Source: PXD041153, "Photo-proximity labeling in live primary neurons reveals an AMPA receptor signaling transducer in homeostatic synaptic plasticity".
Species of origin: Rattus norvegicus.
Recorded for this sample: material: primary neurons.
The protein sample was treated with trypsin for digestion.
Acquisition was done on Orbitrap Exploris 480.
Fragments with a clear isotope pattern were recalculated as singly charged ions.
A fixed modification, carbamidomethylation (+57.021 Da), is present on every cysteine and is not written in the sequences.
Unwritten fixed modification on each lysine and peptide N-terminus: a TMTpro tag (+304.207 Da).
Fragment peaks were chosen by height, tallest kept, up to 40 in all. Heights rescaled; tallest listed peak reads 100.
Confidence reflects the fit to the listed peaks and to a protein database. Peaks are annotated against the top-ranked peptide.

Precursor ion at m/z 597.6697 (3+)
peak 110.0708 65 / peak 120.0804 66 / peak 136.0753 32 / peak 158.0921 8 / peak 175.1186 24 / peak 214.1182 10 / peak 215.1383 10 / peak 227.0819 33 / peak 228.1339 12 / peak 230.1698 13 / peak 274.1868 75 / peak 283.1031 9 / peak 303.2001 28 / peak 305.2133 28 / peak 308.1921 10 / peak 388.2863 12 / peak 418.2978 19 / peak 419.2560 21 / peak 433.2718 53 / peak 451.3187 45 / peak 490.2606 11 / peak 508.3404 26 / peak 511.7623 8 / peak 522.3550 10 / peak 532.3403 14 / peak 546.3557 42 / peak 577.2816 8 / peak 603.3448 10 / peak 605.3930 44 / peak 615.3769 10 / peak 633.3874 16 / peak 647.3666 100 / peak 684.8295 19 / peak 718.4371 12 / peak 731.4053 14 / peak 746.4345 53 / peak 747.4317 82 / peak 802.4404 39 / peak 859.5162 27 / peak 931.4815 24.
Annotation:
y(1): 175.12
y(2): 274.19
y(4): 490.26
y(5): 603.34
y(6): 731.41
y(7): 802.44
y(8): 931.48
b(1): 433.27
b(2): 546.36
b(3): 633.39
b(4): 747.43
y(1)-17: 158.09
b(3)-18: 615.38
a(3): 605.39
intact tag: 305.21
Match: QISNLEAQITDVR
Confidence in the match: 99%
Other candidates: none found
Calculated monoisotopic mass: 1789.9859 Da | Precursor error: +0.8 ppm | Matched intensity: 42% | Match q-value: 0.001 | Precursor neutral mass: 1789.987 Da | Termini: one end was not made by the enzyme